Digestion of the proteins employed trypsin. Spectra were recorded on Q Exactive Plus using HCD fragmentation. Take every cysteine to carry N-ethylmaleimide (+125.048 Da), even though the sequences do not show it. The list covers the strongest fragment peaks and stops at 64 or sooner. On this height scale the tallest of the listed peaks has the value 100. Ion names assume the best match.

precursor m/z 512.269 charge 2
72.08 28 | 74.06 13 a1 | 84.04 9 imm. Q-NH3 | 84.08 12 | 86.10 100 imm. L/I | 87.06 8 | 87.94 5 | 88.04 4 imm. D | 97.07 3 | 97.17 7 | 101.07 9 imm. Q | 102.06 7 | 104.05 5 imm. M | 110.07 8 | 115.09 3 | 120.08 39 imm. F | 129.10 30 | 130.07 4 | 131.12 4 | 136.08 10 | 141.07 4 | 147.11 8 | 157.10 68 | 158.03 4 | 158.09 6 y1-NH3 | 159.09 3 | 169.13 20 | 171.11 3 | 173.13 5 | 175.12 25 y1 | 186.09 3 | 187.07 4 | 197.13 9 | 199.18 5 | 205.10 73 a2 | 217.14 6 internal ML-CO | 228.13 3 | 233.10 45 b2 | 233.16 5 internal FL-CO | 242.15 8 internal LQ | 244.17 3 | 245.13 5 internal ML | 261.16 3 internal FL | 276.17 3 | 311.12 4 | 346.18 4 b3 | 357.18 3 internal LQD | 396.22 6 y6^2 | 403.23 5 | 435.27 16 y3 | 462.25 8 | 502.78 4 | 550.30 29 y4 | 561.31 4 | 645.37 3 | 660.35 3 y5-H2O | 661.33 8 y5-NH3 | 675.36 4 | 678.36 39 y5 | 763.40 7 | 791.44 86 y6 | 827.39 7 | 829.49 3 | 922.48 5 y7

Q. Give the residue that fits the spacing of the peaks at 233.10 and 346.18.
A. The interval measures 113.08 and matches leucine or isoleucine (L/I), residue mass 113.08.

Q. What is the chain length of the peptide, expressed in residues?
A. 8 residues in total.

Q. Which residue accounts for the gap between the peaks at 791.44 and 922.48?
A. Measured gap 131.04 versus residue mass 131.04: a match to methionine (M).

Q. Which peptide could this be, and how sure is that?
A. TMLQDFLR
Estimated probability: 0.99
Close rivals: none found

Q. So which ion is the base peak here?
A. You are looking at imm. L/I at m/z 86.10, which corresponds to the immonium ion of leucine or isoleucine.

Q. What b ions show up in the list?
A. b2 and b3.

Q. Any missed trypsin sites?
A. No missed cleavages.

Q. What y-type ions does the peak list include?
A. y1, y3, y4, y5, y6 and y7.